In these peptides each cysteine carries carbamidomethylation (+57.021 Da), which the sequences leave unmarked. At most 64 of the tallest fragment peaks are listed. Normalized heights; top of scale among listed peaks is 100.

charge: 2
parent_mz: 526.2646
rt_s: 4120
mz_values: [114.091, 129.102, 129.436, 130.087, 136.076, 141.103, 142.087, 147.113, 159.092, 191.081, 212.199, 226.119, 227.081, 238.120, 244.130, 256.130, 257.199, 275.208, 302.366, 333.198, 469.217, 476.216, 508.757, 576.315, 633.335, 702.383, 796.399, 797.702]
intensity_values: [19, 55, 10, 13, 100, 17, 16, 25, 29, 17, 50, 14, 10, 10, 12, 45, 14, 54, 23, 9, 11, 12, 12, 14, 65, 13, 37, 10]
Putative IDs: {"(+27.99)-LNYGWDKK": "90%"}
Elemental formula: C49H70N12O14; Calculated mass: 1050.5134 Da; Mass error: +1.1 ppm; Intensity explained: 73%; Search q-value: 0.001; Species: Saccharomyces cerevisiae
Assignments: a1+ = 114.091; y1-H2O+ = 129.102; y1-NH3+ = 130.087; imm Y = 136.076; b1+ = 142.087; y1+ = 147.113; imm W = 159.092; b2-H2O+ = 238.120; internal DK = 244.130; b2+ = 256.130; y2-H2O+ = 257.199; y2+ = 275.208; b4+ = 476.216; y4+ = 576.315; y5+ = 633.335; y6+ = 796.399

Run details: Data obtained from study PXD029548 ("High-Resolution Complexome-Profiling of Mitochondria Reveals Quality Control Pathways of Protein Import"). This sample is of Saccharomyces cerevisiae origin. Sample details: material: isolated mitochondria; extract: digitonin-solubilised protein complexes, blue native gel slice; fraction: gel slice 113. Proteins were proteolysed with trypsin. Run on Orbitrap Exploris 480.